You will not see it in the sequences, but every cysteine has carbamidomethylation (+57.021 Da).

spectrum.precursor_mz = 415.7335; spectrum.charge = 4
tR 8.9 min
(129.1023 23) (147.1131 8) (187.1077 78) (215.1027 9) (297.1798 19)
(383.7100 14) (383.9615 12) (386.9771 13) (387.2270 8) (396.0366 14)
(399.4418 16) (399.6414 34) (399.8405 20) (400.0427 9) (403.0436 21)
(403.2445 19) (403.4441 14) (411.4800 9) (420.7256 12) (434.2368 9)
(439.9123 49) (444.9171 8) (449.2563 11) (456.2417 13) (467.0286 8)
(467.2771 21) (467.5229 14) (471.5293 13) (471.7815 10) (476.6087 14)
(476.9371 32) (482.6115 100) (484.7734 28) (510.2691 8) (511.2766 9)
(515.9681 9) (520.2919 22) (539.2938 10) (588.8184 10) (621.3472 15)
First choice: DVIRHAAVHSRDRK [firm]
PTMs: none; Chemical formula: C69H118N28O20; Calculated mass: 1658.9077 Da; Intensity explained: 45%; Bonds covered: 8 of 13; Source protein: Zinc finger protein 335 (ZNF335, Q9H4Z2); Residues: 537-550; Taxon: Homo sapiens; Precursor neutral mass: 1658.905 Da
Assigned peaks: 482.6115: y12³⁺; 187.1077: a2; 484.7734: y8²⁺; 129.1023: y1-H2O; 520.2919: y9²⁺; 621.3472: b5; 386.9771: y13⁴⁺; 449.2563: y7²⁺; 588.8184: y10²⁺; 411.4800: p-NH3⁴⁺; 215.1027: b2; 444.9171: y11³⁺; 147.1131: y1; 387.2270: y13⁴⁺ M+1

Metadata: The sample originates from Homo sapiens. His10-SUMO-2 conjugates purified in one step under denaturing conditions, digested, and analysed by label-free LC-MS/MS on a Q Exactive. Experimental condition: strain: U2OS; treatment: untreated; time: 0 h; extract: His10-SUMO-2 conjugate purification (denaturing). Protease used: trypsin. The peptide ions were fragmented by HCD.